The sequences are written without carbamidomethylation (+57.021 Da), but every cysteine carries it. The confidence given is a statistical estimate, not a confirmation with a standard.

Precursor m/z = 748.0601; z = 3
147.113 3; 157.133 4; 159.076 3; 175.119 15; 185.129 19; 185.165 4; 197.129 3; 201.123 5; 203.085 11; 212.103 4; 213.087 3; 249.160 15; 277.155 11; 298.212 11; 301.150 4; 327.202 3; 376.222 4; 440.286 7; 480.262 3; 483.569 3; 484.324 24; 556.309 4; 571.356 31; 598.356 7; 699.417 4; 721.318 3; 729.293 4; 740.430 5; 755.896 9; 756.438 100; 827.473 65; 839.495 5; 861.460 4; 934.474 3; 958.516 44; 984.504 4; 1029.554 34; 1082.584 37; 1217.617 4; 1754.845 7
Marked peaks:
y1 +R: 175.119
y4 +PVL: 484.324
y5 +S: 571.356
y6 +Q: 699.417
y7 +G: 756.438
y8 +A: 827.473
y9 +M: 958.516
y10 +A: 1029.554
y12 +GM: 1217.617
b2 +LA: 185.129
b3 +L: 298.212
b5 +AA: 440.286
b7 +SA: 598.356
b9 +AA: 740.430
b10 +V: 839.495
b13 +DAG: 1082.584
a2: 157.133
internal AS: 159.076
internal PV: 197.129
internal MA: 203.085
internal AASA: 301.150
internal ALAA: 327.202
Candidate: LALAASAAAVDAGMAMAGQSPVLR
Estimated probability: 99%
Not ruled out: nothing close
Molecular formula: C95H164N28O30S2
Calculated mass: 2241.1610 Da
Matched intensity: 82%
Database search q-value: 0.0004
From protein: Polypyrimidine tract-binding protein 1 (Ptbp1, P17225)
Species: Mus musculus
Measured neutral mass: 2241.158 Da
Order not shown by the fragments: L1-A2, S6-A7, D11-A12, P21-L23

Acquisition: The sample under study is from Mus musculus. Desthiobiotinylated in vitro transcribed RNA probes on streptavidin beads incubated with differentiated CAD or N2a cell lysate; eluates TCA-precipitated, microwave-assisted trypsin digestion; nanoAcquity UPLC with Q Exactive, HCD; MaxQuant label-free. Cleavage enzyme: trypsin. MS instrument: Q Exactive HF. Note that fragments of known charge are reported as if singly charged.